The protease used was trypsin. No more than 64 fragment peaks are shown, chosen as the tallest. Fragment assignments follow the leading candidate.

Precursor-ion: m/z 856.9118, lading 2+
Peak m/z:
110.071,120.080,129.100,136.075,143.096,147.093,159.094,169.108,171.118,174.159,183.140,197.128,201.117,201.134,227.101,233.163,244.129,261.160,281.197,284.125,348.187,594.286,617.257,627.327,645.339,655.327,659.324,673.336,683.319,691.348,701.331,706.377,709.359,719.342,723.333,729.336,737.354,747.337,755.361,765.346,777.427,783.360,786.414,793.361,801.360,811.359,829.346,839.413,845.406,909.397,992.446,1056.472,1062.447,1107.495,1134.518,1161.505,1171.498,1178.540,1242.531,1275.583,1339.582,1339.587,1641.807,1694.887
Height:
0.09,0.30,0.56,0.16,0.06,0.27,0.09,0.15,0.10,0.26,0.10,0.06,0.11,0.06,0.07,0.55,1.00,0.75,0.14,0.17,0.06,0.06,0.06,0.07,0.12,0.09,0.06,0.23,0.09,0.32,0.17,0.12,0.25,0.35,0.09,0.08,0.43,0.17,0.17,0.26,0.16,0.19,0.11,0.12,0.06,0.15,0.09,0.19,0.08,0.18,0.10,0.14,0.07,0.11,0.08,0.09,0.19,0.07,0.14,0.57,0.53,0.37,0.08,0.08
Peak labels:
F immonium: 120.080
y1-H2O: 129.100
a2: 233.163
y2-NH3: 244.129
b2: 261.160
internal-PAD: 284.125
y3: 348.187
y5: 594.286
internal-PADFAD: 617.257
y6: 723.333
b7-H2O: 786.414
y8: 909.397
y9: 1056.472
y10-CH4SO: 1107.495
y10: 1171.498
y11: 1242.531
y12-CH4SO: 1275.583
y12: 1339.582
Possible peptides:
1. IFIPADFADEM(ox)VSNK [0.98]
PTMs: oxidation on M11; Theoretical neutral mass: 1711.8127 Da; Matched intensity: 46%; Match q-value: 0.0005; Specificity: one end was not made by the enzyme; Residues whose order the peaks leave open: I1-F2, A8-D9, M11-V12, S13-K15